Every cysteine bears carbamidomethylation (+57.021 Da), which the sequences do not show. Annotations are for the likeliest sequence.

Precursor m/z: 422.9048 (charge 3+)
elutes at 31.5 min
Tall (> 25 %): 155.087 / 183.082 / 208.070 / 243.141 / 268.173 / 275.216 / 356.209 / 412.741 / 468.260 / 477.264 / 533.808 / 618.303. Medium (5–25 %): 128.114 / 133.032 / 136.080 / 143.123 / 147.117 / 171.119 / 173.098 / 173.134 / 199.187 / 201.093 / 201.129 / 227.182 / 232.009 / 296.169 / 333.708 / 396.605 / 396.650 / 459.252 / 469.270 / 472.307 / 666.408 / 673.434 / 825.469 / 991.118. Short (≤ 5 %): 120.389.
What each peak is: none made
Possible identities:
  LSLEEEYKKK (0.60)

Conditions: Origin (species): Homo sapiens. Ion dissociation was performed by HCD.